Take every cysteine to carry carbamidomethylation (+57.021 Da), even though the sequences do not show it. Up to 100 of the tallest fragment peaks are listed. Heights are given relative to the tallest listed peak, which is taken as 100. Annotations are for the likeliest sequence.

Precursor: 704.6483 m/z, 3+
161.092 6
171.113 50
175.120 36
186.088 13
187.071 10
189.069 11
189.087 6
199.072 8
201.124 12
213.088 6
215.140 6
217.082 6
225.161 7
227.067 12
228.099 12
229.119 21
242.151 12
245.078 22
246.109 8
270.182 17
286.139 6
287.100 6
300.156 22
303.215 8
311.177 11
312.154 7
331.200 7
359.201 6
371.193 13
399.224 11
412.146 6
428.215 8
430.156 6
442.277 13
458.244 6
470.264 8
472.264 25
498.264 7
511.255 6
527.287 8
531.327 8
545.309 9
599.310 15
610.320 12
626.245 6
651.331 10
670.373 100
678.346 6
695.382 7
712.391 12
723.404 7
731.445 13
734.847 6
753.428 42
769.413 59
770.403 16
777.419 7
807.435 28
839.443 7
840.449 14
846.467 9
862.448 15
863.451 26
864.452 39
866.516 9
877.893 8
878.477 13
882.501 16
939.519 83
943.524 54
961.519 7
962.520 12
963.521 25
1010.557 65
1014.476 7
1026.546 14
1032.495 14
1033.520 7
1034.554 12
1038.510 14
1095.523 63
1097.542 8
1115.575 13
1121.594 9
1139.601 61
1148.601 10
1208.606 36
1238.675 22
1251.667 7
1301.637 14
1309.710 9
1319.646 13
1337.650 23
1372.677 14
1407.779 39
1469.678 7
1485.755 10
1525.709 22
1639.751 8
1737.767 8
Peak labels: y1 +R = 175.120, y4 +GPL = 442.277, y6 +PM = 670.373, y7 +H = 807.435, y8 +A = 878.477, y9 +C = 1038.510, y10 +G = 1095.523, y11 +L = 1208.606, y12 +E = 1337.650, y13++ +M = 734.847, y14 +G = 1525.709, y15 +N = 1639.751, y16++ +D = 877.893, b2 +ED = 245.078, y12-H2O = 1319.646, y16-NH3 = 1737.767, b2-H2O = 227.067, b6-H2O = 626.245, a2 = 217.082, int. DNG = 287.100, int. ELG = 300.156
Suggested sequence: EDIDNGMELGCAHPMGPLR
Confidence: 99%
Mods: only the fixed ones
Theoretical neutral mass: 2110.9234 Da
Precursor error: -0.2 ppm
Explained intensity: 27%
Backbone bonds with an ion: 14 of 18
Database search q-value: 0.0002
Source protein: 3-hydroxybutyryl-CoA dehydrogenase (fadB4, A0ABY3ZAL3)
Protein positions: 215-233
Organism: Streptomyces rimosus
Observed mass: 2110.923 Da
Order not shown by the fragments: E1-D2, P14-M15, G16-L18

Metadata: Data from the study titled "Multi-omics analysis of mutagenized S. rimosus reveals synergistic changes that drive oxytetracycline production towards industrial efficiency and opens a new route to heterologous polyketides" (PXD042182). This one is from Streptomyces rimosus subsp. rimosus. Cleaved with trypsin. Instrument | Q Exactive HF. Fragments with a clear isotope pattern were recalculated as singly charged ions.